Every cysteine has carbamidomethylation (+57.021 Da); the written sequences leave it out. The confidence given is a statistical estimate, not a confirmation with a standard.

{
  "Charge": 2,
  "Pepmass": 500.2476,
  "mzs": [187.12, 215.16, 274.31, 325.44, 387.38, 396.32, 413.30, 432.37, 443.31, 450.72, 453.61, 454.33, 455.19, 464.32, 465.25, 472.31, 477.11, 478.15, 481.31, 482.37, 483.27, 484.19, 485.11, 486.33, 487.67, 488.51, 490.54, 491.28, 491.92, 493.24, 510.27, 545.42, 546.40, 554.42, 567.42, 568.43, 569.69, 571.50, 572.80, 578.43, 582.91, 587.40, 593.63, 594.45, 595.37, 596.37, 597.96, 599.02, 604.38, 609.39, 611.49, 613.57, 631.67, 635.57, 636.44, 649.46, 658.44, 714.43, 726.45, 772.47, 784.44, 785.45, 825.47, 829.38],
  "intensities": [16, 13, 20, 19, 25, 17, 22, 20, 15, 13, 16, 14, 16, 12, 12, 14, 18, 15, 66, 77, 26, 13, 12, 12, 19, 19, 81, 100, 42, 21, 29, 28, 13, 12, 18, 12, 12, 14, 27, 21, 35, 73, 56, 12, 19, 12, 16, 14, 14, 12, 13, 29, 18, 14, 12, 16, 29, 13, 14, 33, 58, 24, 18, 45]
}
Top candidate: VADGFFSTR (prob. 0.98)
Matched intensity: 14% | Bond coverage: 4 of 8 | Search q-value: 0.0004 | Measured neutral mass: 998.481 Da | Order not fixed by the main ion series: V1-A2, G4-F5, F6-T8
Annotation: {"b5-H2O": 472.31, "precursor-H2O++": 491.28, "y4": 510.27, "y6": 714.43, "b8": 825.47, "y7": 829.38}

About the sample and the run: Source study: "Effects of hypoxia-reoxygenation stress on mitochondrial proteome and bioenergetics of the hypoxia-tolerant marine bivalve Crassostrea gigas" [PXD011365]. The sample comes from Magallana gigas. Experimental condition: material: gill mitochondria; extract: phosphoprotein-enriched mitochondrial proteins. The digest was prepared with trypsin. Fragment tolerance: 0.5 m/z.